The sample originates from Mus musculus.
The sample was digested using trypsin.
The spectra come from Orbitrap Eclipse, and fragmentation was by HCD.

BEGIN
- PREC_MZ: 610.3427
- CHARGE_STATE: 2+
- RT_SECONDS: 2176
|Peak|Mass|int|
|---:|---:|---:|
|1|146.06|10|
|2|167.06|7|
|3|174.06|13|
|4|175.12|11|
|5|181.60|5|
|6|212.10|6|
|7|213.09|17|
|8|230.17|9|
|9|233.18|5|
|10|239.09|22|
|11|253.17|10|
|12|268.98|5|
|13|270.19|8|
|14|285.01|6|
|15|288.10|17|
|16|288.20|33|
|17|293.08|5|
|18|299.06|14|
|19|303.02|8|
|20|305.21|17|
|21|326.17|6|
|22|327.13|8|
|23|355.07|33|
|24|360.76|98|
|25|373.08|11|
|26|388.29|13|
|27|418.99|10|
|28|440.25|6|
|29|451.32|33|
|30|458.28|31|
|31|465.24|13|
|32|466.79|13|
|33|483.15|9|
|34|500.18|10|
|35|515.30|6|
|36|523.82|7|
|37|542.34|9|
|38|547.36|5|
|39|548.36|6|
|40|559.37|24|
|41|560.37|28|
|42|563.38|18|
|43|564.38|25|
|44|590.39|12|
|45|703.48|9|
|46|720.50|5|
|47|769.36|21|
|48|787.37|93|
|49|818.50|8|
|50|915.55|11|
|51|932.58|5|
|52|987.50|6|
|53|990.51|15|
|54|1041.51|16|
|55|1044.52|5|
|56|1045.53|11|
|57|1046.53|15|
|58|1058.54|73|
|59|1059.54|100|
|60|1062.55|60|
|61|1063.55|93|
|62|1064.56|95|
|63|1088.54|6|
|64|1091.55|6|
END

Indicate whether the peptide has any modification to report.
Yes. Reportable: acetylation on the N-terminus and a TMTpro tag on K7.

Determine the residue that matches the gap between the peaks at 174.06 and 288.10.
Difference 114.04, in line with asparagine (N) (residue mass 114.04).

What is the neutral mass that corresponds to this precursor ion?
1218.671 Da, i.e. (m/z − 1.00728) × 2.

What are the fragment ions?
451.32 → y1
720.50 → y3
932.58 → y5
466.79 → y5 2+
523.82 → y6 2+
174.06 → b1
288.10 → b2
500.18 → b4
769.36 → b6
590.39 → y2-NH3
703.48 → y3-NH3
818.50 → y4-NH3
915.55 → y5-NH3
458.28 → y5-NH3 2+
515.30 → y6-NH3 2+
483.15 → b4-NH3
146.06 → a1
305.21 → intact tag

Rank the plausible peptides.
(ac)-MNPDLRK(tmtpro) - 98%

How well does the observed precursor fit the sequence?
Using the theoretical m/z of 610.3430, one obtains an error of -0.6 ppm.

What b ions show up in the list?
b1, b2, b4 and b6.